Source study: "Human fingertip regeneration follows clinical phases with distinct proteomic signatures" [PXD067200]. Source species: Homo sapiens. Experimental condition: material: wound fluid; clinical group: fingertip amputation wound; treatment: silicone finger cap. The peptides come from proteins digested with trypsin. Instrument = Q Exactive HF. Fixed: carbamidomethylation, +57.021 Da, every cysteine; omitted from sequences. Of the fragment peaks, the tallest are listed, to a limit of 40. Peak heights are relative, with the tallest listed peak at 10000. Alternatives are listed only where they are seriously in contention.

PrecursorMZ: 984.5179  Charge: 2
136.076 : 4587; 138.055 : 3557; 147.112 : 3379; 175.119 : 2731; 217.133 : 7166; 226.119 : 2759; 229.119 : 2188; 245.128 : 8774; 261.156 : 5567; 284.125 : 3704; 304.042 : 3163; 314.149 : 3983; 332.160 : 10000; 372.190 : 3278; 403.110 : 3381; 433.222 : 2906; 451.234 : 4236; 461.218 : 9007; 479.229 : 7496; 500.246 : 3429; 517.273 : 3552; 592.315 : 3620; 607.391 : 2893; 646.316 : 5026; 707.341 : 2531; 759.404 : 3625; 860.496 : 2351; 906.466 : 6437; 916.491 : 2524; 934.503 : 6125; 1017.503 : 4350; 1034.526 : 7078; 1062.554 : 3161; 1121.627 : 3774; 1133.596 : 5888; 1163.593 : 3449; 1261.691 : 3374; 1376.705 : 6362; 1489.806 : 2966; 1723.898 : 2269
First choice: [+26.0157]-FASFIDKVQFLEQQNK
Reliability: fairly confident, 90%
Mods: an acetaldehyde adduct on the N-terminus; Calculated monoisotopic mass: 1967.0153 Da; Share of listed intensity explained: 74%; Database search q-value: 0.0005; Species: Homo sapiens; Neutral mass: 1967.021 Da; Stretches of unproven order: F1-A2
Ion assignments: 147.112 [y_1] | 261.156 [y_2] | 517.273 [y_4] | 646.316 [y_5] | 759.404 [y_6] | 906.466 [y_7] | 1034.526 [y_8] | 1133.596 [y_9] | 1261.691 [y_10] | 1489.806 [y_12] | 1723.898 [y_14] | 245.128 [b_2] | 332.160 [b_3] | 479.229 [b_4] | 592.315 [b_5] | 707.341 [b_6] | 934.503 [b_8] | 1062.554 [b_9] | 372.190 [y_3-NH3] | 500.246 [y_4-NH3] | 1017.503 [y_8-NH3] | 314.149 [b_3-H2O] | 461.218 [b_4-H2O] | 916.491 [b_8-H2O] | 217.133 [a_2] | 451.234 [a_4] | 229.119 [int(ID)]